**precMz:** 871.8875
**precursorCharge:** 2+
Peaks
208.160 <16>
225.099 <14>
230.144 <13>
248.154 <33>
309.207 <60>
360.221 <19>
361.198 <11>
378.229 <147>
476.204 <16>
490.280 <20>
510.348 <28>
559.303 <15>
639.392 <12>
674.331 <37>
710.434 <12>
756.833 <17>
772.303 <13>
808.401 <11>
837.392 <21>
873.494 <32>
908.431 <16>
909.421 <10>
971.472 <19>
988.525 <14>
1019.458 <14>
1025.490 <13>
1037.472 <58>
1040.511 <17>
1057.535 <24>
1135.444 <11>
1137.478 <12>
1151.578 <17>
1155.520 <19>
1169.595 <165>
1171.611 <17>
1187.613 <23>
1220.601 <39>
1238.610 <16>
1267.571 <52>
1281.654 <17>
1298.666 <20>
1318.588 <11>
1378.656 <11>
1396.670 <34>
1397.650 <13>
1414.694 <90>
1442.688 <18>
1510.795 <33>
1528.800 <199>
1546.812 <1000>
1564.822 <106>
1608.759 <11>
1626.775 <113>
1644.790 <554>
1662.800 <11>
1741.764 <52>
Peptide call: K(+4.03)DELS(+79.97)DYAEK(+4.03)S(+79.97)TGK(+4.03), probability 95%
Modifications: a SILAC label on K1, phosphorylation on S5, a SILAC label on K10, phosphorylation on S11 and a SILAC label on K14
Molecular formula: C66H97[2H]12N17O33P2
Precursor error: +0.1 ppm
Matched intensity: 26%
Cleavages seen: 8 of 13
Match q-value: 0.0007
Taxon: Homo sapiens
Observed mass: 1741.760 Da
Fragment annotation: b10-H3PO4 (1169.595), y4-H3PO4 (378.229), y3 (309.207), b9-H3PO4 (1037.472), b10 (1267.571), b6-H3PO4 (674.331), b2 (248.154), y8-H3PO4 (873.494), y5-H3PO4 (510.348), b7-H3PO4 (837.392), b4 (490.280), y10-H3PO4 (1155.520), y8 (971.472), y13-H3PO4^2+ (756.833), y2 (208.160), b8-H3PO4 (908.431), y4 (476.204), b5-H3PO4 (559.303), y9-H3PO4 (988.525), b2-H2O (230.144), y12-H3PO4 (1397.650), b6 (772.303), y7-H3PO4 (710.434), y6-H3PO4 (639.392), y7 (808.401), b9 (1135.444)

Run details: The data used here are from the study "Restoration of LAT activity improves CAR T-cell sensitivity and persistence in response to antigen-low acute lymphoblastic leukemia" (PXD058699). Organism: Homo sapiens. Digestion of the proteins employed trypsin. Mass spectrometer used: Q Exactive HF-X. Note that fragments of known charge are reported as if singly charged.